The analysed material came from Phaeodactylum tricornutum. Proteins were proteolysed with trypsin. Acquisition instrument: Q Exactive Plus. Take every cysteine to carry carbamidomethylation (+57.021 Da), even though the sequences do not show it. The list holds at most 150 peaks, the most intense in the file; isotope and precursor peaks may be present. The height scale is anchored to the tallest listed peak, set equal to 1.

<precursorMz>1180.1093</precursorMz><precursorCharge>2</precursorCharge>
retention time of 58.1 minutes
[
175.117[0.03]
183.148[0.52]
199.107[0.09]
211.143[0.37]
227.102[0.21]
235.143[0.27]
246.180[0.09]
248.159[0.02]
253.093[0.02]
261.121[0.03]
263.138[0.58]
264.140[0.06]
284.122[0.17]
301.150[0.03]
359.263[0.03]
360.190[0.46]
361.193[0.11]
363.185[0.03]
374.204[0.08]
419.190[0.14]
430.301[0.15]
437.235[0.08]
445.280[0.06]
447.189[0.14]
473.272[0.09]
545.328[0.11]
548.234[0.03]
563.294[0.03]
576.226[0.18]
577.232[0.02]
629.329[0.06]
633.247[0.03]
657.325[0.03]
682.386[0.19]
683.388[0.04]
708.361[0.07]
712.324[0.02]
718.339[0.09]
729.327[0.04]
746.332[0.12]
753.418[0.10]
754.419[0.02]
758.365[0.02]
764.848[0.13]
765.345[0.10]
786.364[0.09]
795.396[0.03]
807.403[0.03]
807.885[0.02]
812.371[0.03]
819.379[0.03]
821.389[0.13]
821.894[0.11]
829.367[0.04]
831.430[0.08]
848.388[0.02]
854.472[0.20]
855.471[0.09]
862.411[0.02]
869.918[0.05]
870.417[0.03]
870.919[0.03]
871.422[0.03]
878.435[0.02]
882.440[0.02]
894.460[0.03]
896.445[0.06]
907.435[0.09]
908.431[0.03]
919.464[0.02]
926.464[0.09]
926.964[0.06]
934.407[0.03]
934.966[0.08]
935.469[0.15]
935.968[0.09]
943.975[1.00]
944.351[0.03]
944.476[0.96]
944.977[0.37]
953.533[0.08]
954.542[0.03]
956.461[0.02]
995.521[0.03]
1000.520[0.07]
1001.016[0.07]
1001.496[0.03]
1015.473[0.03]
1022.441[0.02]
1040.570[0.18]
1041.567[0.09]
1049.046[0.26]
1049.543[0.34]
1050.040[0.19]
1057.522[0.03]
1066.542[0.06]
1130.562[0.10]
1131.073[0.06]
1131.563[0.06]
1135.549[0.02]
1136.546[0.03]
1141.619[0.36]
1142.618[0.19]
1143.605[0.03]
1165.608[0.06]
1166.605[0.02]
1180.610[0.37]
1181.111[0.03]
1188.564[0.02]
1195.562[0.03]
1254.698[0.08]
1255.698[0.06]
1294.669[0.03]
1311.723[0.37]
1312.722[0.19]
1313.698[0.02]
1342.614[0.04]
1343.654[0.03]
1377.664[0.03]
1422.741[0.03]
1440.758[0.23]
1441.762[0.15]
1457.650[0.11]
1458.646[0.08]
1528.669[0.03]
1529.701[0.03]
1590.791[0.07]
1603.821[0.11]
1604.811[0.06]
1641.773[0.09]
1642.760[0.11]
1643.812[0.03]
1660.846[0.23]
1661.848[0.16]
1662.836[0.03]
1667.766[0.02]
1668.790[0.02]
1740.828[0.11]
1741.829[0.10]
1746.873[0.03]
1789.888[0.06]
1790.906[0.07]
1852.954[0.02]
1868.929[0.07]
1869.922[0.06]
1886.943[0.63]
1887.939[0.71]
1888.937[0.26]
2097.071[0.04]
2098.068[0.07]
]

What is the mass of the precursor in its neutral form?
Neutral mass: 2358.204 Da; formula: (m/z − 1.00728) × 2.

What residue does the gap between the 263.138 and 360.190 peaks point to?
Gap of 97.052 observed, consistent with residue mass 97.053 for proline (P).

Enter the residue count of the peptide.
It contains 22 residues.

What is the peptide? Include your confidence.
VYPLPEGYEGLTSVTAHDALVK
Confidence in the match: 99%

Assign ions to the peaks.
m/z 246.18: y_2 +VK
m/z 359.26: y_3 +L
m/z 430.30: y_4 +A
m/z 545.33: y_5 +D
m/z 682.39: y_6 +H
m/z 753.42: y_7 +A
m/z 854.47: y_8 +T
m/z 953.53: y_9 +V
m/z 1040.57: y_10 +S
m/z 1141.62: y_11 +T
m/z 1254.70: y_12 +L
m/z 1311.72: y_13 +G
m/z 1440.76: y_14 +E
m/z 1603.82: y_15 +Y
m/z 1660.85: y_16 +G
m/z 1789.89: y_17 +E
m/z 1886.94: y_18 +P
m/z 943.98: y_18++
m/z 1000.52: y_19++ +L
m/z 2097.07: y_20 +P
m/z 1049.05: y_20++
m/z 1130.56: y_21++ +Y
m/z 263.14: b_2 +VY
m/z 360.19: b_3 +P
m/z 473.27: b_4 +L
m/z 919.46: b_8
m/z 1057.52: b_20++
m/z 1422.74: y_14-H2O
m/z 1643.81: y_16-NH3
m/z 1868.93: y_18-H2O
m/z 934.97: y_18-H2O++
m/z 935.47: y_18-NH3++
m/z 956.46: b_18-H2O++
m/z 235.14: a_2
m/z 445.28: a_4
m/z 183.15: int PL-CO
m/z 199.11: int PE-CO
m/z 211.14: int PL
m/z 227.10: int PE
m/z 253.09: int HD
m/z 261.12: int YP
m/z 284.12: int PEG
m/z 374.20: int YPL
m/z 437.24: int PLPE
m/z 447.19: int PEGY
m/z 576.23: int PEGYE
m/z 633.25: int PEGYEG
m/z 657.33: int PLPEGY
m/z 264.14: b_2 13C
m/z 361.19: b_3 13C
m/z 577.23: int PEGYE 13C
m/z 683.39: y_6 13C
m/z 754.42: y_7 13C
m/z 855.47: y_8 13C
m/z 935.97: y_18-NH3++ 13C
m/z 944.48: y_18++ 13C
m/z 944.98: y_18++ 13C2
m/z 954.54: y_9 13C
m/z 1001.02: y_19++ 13C
m/z 1041.57: y_10 13C
m/z 1049.54: y_20++ 13C
m/z 1050.04: y_20++ 13C2
m/z 1131.07: y_21++ 13C
m/z 1142.62: y_11 13C
m/z 1255.70: y_12 13C
m/z 1312.72: y_13 13C
m/z 1441.76: y_14 13C
m/z 1604.81: y_15 13C
m/z 1661.85: y_16 13C
m/z 1790.91: y_17 13C
m/z 1869.92: y_18-H2O 13C
m/z 1887.94: y_18 13C
m/z 1888.94: y_18 13C2
m/z 2098.07: y_20 13C
Further peaks fit a co-eluting peptide: GSISGPNGVNVELLDGGTESIDTK (2+), giving y_2 248.16, y_3 363.19, y_9 907.44, y_11 1135.55, y_13 1377.66, y_17 1746.87